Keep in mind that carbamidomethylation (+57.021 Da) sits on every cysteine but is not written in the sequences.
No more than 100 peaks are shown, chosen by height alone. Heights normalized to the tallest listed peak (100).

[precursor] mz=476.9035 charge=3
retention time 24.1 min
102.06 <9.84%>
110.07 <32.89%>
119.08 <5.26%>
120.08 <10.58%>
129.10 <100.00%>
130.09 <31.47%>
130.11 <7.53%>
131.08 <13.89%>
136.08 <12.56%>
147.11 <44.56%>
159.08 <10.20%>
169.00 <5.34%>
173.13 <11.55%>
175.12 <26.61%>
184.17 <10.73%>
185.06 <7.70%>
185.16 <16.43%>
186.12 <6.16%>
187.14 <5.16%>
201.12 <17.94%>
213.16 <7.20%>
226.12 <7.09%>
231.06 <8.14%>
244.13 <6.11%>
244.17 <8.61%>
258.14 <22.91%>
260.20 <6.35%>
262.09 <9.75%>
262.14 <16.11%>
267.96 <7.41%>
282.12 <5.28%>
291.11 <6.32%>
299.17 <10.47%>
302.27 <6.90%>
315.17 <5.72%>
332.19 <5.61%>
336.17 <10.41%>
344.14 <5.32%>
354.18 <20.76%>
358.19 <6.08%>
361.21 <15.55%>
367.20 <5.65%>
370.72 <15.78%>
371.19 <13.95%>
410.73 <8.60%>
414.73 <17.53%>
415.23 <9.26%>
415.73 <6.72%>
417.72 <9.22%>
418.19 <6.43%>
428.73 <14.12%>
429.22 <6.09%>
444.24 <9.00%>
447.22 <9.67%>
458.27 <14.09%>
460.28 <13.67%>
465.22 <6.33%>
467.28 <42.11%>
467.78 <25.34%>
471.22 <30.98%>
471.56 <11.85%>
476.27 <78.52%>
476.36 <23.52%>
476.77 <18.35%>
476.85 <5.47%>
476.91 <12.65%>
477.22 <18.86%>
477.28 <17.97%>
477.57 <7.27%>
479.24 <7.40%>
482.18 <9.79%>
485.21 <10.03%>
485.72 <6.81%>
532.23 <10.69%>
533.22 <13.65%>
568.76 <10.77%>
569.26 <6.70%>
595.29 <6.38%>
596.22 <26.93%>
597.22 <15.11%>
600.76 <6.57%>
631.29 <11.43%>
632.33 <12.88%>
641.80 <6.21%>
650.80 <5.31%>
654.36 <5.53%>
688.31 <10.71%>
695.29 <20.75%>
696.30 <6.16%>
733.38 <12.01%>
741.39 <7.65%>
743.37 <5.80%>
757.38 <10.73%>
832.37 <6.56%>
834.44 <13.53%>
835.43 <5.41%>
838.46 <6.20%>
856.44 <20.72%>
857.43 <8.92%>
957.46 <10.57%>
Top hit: KDDLTDSGHVVDK
Confidence: 0.99
Formula: C59H97N17O24
Mass error: -0.4 ppm
Intensity explained: 30%
Cleavages seen: 10 of 12
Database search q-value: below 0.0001
Precursor neutral mass: 1427.689 Da
Residues the ladder does not order: D3-L4, T5-D6
Fragment annotation: 110.07 [imm H]; 129.10 [y_1-18]; 130.09 [y_1-17]; 130.11 [y_1-18 M+1]; 147.11 [y_1]; 226.12 [b_2-18]; 244.13 [b_2]; 262.14 [y_2]; 282.12 [int(SGH)]; 299.17 [y_5(2+)]; 344.14 [int(DDL)]; 361.21 [y_3]; 371.19 [y_7(2+)]; 460.28 [y_4]; 471.22 [precursor-17(3+)]; 476.91 [precursor(3+)]; 479.24 [y_9(2+)]; 641.80 [b_12(2+)]; 650.80 [y_12(2+)]; 654.36 [y_6]; 688.31 [b_6]; 741.39 [y_7]; 832.37 [b_8]; 957.46 [y_9]

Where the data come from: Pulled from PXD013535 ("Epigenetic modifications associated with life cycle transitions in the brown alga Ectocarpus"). Origin (species): Ectocarpus siliculosus. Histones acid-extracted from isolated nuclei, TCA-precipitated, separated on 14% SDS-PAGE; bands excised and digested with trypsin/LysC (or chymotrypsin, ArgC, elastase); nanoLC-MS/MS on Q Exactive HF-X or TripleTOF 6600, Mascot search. Protease: trypsin. Precursors were fragmented using HCD; instrument: Q Exactive HF-X.